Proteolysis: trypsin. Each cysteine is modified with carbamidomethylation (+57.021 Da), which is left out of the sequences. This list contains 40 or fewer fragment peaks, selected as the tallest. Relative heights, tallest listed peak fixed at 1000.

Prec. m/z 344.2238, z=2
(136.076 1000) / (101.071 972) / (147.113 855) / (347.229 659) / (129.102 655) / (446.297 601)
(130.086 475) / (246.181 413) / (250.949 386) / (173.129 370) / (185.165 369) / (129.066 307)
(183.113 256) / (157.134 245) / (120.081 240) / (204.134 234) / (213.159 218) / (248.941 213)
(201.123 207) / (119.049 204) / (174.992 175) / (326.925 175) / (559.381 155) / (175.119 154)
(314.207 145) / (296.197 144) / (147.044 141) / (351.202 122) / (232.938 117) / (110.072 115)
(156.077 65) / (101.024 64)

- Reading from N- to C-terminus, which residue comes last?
  Lysine, i.e. K.

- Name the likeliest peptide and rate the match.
  GAIVTVK
Confidence: 99%

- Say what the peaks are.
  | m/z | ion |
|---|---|
| 101.07 | a2 |
| 129.07 | b2 |
| 129.10 | y1-H2O |
| 130.09 | y1-NH3 |
| 147.11 | y1 |
| 173.13 | VT-CO internal |
| 183.11 | VT-H2O internal |
| 185.17 | IV-CO internal |
| 201.12 | VT internal |
| 213.16 | IV internal |
| 246.18 | y2 |
| 296.20 | IVT-H2O internal |
| 314.21 | IVT internal |
| 347.23 | y3 |
| 446.30 | y4 |
| 559.38 | y5 |

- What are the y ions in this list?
  y1, y2, y3, y4 and y5.